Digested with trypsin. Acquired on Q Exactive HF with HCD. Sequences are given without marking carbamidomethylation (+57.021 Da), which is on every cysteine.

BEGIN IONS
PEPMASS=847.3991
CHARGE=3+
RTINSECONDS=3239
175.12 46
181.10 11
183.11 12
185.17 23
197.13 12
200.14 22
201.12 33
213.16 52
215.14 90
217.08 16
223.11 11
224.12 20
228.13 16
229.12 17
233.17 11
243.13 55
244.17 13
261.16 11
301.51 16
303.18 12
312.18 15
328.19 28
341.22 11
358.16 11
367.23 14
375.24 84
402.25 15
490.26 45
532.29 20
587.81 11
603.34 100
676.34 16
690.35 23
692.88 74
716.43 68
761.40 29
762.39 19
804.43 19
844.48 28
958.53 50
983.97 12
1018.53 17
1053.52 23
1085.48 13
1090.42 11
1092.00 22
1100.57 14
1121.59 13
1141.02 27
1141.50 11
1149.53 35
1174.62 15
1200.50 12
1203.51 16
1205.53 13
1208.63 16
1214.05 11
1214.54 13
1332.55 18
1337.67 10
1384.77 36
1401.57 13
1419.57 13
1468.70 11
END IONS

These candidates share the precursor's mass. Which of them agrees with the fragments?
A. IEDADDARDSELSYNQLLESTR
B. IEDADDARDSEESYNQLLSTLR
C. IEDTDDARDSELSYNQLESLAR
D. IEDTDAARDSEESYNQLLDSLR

Candidate D.

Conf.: 0.99
Identified fragments: y1 = 175.12, internal-SL-H2O = 183.11, internal-SL = 201.12, a2 = 215.14, internal-DT = 217.08, internal-LD = 229.12, b2 = 243.13, b3 = 358.16, y3 = 375.24, y4 = 490.26, y5 = 603.34, y6 = 716.43, y7 = 844.48, y8 = 958.53, y17 2+ = 983.97, y19 2+ = 1092.00, y9 = 1121.59, y20-NH3 2+ = 1141.02, y20 2+ = 1149.53, b11 = 1203.51, y21-NH3 2+ = 1205.53, y10 = 1208.63, y21 2+ = 1214.05, b12 = 1332.55, y11 = 1337.67, b13-H2O = 1401.57, b13 = 1419.57